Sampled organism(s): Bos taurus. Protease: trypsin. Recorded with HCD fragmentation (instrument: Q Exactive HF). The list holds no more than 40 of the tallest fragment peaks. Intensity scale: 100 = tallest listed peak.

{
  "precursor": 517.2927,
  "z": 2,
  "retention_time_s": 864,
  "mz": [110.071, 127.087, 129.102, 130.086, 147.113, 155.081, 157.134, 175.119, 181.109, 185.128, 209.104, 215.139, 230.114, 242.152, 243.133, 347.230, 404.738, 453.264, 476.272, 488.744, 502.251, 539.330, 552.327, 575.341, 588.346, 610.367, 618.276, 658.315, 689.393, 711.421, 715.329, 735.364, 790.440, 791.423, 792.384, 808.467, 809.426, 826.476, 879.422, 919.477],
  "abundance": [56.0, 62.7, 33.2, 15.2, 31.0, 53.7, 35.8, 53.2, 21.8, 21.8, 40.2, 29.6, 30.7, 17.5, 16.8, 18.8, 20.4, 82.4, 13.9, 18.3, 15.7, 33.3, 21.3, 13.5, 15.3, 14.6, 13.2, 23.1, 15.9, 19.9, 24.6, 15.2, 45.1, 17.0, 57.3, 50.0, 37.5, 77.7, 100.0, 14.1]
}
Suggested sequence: GAPPTAPVPAR
Confidence in the match: 99%
Chemical formula: C46H76N14O13; Monoisotopic mass: 1032.5716 Da; Error: -0.8 ppm; Share of listed intensity explained: 21%; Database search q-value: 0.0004; Source protein: Plakophilin-3 (PKP3, Q08DQ0); Species: Bos taurus; Neutral mass: 1032.571 Da; Order not fixed by the main ion series: G1-A2, P7-A10
Marked peaks: 175.119 is y1+, 404.738 is y8++, 453.264 is y9++, 539.330 is y5+, 610.367 is y6+, 711.421 is y7+, 808.467 is y8+